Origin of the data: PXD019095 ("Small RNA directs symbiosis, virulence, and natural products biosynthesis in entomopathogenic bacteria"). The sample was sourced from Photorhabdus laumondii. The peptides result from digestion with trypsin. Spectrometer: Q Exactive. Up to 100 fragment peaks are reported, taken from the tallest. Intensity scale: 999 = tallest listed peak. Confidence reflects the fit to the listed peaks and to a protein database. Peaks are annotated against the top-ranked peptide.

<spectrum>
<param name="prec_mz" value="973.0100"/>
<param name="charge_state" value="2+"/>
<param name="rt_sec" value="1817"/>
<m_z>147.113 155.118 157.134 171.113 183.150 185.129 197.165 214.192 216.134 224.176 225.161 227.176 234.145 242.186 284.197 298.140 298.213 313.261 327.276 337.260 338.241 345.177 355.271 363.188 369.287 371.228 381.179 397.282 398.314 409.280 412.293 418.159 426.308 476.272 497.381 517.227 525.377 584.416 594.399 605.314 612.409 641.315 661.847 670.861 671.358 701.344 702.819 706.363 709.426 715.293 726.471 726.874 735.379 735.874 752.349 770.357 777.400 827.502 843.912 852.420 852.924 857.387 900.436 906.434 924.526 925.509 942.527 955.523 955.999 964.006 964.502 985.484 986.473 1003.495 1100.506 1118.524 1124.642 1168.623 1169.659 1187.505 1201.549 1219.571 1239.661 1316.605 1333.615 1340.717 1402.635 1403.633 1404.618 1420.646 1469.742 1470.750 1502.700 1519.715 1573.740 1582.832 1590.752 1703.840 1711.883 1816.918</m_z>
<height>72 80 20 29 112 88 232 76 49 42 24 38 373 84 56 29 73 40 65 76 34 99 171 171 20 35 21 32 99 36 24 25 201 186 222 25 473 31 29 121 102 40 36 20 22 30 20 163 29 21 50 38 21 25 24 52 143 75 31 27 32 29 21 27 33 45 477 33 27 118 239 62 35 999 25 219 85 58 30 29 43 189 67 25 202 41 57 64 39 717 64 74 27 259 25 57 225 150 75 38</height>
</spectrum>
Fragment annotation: 147.113 y1, 157.134 int. LA-CO, 171.113 int. AV, 185.129 int. LA, 214.192 a2, 216.134 y2-H2O, 224.176 b2-H2O, 225.161 b2-NH3, 227.176 int. IL, 234.145 y2, 242.186 b2, 284.197 int. LAV, 298.140 int. PEA, 298.213 int. ILA, 327.276 a3, 337.260 b3-H2O, 338.241 b3-NH3, 345.177 y3-H2O, 355.271 b3, 363.188 y3, 371.228 int. LAVS, 397.282 int. ILAV, 398.314 a4, 409.280 b4-NH3, 418.159 int. SNTD, 426.308 b4, 476.272 y4, 497.381 a5, 525.377 b5, 584.416 a6, 594.399 b6-H2O, 605.314 y5, 612.409 b6, 641.315 int. PEATEL, 661.847 b13-H2O++, 670.861 b13++, 671.358 b13++ isotope, 706.363 y6, 709.426 b7-NH3, 735.379 b14++, 735.874 b14++ isotope, 777.400 y7, 827.502 b8, 843.912 y16-NH3++, 852.420 y16++, 852.924 y16++ isotope, 906.434 y8, 942.527 b9, 964.006 prec-H2O++, 964.502 prec-NH3++, 985.484 y9-H2O, 986.473 y9-NH3, 1003.495 y9, 1100.506 y10-H2O, 1118.524 y10, 1168.623 b11, 1201.549 y11-H2O, 1219.571 y11, 1239.661 b12, 1333.615 y12, 1340.717 b13, 1402.635 y13-H2O, 1403.633 y13-H2O isotope, 1404.618 y13-H2O 2nd isotope, 1420.646 y13, 1469.742 b14, 1470.750 b14 isotope, 1502.700 y14-NH3, 1519.715 y14, 1582.832 b15, 1590.752 y15, 1703.840 y16, 1711.883 b16, 1816.918 y17
Ranked matches:
1. KILAVSNTDPEATELESK 0.99
Molecular formula: C83H141N21O32
Calculated mass: 1944.0052 Da
Error: +0.2 ppm
Share of listed intensity explained: 88%
Cleavages seen: 17 of 17
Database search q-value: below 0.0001
Protein match: Phosphoribosylformylglycinamidine cyclo-ligase (purM, Q7N3F7)
Protein's organism: Photorhabdus laumondii
Neutral mass: 1944.005 Da